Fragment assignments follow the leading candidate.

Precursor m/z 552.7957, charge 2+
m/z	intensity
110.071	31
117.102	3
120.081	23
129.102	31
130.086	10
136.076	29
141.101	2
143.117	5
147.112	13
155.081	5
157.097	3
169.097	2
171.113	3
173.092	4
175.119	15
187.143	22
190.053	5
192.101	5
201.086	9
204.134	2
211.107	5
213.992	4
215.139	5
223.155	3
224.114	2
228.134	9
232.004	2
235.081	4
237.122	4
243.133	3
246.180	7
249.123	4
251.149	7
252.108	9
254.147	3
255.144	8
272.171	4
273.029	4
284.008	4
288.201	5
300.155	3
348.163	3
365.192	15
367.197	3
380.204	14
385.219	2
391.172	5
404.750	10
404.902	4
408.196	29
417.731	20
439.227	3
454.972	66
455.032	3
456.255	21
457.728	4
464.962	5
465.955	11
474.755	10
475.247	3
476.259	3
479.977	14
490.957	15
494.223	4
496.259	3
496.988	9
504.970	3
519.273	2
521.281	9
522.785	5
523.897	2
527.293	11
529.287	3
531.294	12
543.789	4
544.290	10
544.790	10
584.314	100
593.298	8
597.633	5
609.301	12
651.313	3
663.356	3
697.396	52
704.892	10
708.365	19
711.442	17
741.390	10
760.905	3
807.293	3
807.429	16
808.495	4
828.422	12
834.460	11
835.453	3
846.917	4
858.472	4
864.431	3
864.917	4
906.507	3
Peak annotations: y1 = 175.119; y2 = 272.171; y4 = 456.255; y5 = 527.293; y6 = 584.314; y7 = 697.396; y8 = 834.460; y8^2 = 417.731; y9^2 = 474.755; b1 = 157.097; b3 = 408.196; b4 = 521.281; y2-NH3 = 255.144; y4-NH3 = 439.227; b3-NH3 = 391.172; a1 = 129.102; a3 = 380.204; prec-H2O^2 = 543.789; prec-NH3^2 = 544.290; internal AP-CO = 141.101; internal LG-CO = 143.117; internal AP = 169.097; internal LG = 171.113; internal HL-CO = 223.155; internal NH-CO = 224.114; internal HL = 251.149; internal NH = 252.108; internal NHL = 365.192; imm. H = 110.071; prec-NH3^2 isotope = 544.790
Sequence: [+43.0058]-INHLGAPSPR (prob. 0.99)
Modifications: carbamylation on the N-terminus
Molecular formula: C47H77N17O14
Monoisotopic mass: 1103.5836 Da
From protein: Protocadherin alpha-C2 (PCDHAC2, Q9Y5I4)
Taxon: Homo sapiens
Stretches of unproven order: P7-S8

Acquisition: Species: Homo sapiens. Digestion of the proteins employed trypsin. Fragmentation | HCD.